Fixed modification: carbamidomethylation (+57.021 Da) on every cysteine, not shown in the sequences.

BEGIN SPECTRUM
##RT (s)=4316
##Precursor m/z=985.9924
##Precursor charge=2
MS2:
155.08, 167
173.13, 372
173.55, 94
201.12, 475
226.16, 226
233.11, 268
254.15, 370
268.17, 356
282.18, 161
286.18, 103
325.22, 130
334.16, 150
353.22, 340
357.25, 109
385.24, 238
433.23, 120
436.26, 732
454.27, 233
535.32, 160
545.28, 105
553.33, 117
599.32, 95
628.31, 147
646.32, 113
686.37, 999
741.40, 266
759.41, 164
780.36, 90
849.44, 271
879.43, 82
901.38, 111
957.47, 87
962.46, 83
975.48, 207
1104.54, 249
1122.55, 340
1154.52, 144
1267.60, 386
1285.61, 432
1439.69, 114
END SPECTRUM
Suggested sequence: ATLVCTITDFYPGVVTVD
Reliability: 0.99
Not ruled out: nothing close
PTMs: only the fixed ones | Elemental formula: C89H139N19O29S | Mass error: -0.2 ppm | Observed mass: 1969.970 Da | Termini: one end was not made by the enzyme | Residues whose order the peaks leave open: A1-L3, T8-D9, P12-G13, V17-D18
Peaks accounted for: b2-H2O 155.08, internal-VT-CO 173.13, internal-VT 201.12, y2 233.11, internal-PGV 254.15, b3-H2O 268.17, b3 286.18, y3 334.16, internal-PGVV 353.22, a4 357.25, b4 385.24, y4 433.23, internal-PGVVT 454.27, b5 545.28, internal-PGVVTV 553.33, b6-H2O 628.31, b6 646.32, y7 686.37, b7-H2O 741.40, b7 759.41, y8 849.44, b9-H2O 957.47, b9 975.48, b10-H2O 1104.54, b10 1122.55, b11-H2O 1267.60, b11 1285.61, b13 1439.69

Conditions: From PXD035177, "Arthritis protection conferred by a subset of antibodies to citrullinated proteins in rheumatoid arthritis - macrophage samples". The sample derives from Mus musculus. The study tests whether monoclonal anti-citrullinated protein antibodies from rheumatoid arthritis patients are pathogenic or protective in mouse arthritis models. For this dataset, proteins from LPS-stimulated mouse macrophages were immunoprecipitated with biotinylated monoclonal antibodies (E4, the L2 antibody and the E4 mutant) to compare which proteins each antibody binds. Recorded for this sample: material: macrophage protein extract; treatment: LPS stimulation overnight; dose: 500 ng/ml LPS; extract: immunoprecipitation with biotinylated monoclonal antibody. Proteins were cut into peptides with trypsin. Run on Orbitrap Fusion Lumos, fragmented with HCD.